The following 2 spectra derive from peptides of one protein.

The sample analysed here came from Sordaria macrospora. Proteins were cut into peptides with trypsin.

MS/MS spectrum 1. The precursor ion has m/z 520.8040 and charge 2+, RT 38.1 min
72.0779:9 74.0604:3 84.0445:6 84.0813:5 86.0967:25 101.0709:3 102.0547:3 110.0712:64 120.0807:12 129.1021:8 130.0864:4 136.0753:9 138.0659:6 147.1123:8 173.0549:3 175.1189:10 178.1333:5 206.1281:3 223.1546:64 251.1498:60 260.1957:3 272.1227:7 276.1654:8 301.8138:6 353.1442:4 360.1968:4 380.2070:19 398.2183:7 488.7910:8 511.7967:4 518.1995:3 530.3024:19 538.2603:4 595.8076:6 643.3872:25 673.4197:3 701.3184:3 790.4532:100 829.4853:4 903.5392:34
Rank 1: HLFLGIGQR 99%
Peaks accounted for: 84.04 is imm. Q-NH3; 86.10 is imm. L/I; 101.07 is imm. Q; 110.07 is imm. H; 120.08 is imm. F; 175.12 is y1; 223.15 is a2; 251.15 is b2; 360.20 is y3; 380.21 is b3-H2O; 398.22 is b3; 511.80 is p-H2O^2; 530.30 is y5; 643.39 is y6; 790.45 is y7; 903.54 is y8

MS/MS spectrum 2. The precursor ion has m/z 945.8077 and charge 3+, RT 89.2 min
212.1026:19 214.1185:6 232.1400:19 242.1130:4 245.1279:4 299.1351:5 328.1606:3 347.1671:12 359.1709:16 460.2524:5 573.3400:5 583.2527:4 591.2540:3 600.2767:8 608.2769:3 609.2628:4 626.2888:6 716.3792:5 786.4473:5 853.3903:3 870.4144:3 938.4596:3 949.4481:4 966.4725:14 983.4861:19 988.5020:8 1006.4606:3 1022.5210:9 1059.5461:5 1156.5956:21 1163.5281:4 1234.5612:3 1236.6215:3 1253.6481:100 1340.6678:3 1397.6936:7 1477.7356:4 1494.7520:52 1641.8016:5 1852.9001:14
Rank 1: VNNPSNPFIPNFPGSPPASDNVLLN[Deamidated]GR 99%
Peaks accounted for: 212.10 is int(NP); 214.12 is b2; 232.14 is y2; 242.11 is int(PGS); 245.13 is int(PF); 299.14 is int(NPS); 328.16 is b3; 347.17 is y3; 359.17 is int(NPF); 460.25 is y4; 573.34 is y5; 600.28 is int(PNFPGS); 608.28 is b6-H2O; 609.26 is b6-NH3; 626.29 is b6; 716.38 is int(PFIPNF); 786.45 is y7; 853.39 is b8-NH3; 870.41 is b8; 966.47 is b9-NH3; 983.49 is b9; 988.50 is y9; 1059.55 is y10; 1156.60 is y11; 1236.62 is y12-NH3; 1253.65 is y12; 1340.67 is y13; 1397.69 is y14; 1477.74 is b14-H2O; 1494.75 is y15; 1641.80 is y16; 1852.90 is y18

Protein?
laccase (SMACR_08663, A0A8S8ZMV0).

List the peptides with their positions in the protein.
VNNPSNPFIPNFPGSPPASDNVLLNGR (102-128), HLFLGIGQR (189-197).

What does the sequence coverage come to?
Sequence coverage: 36/484 residues, 7%.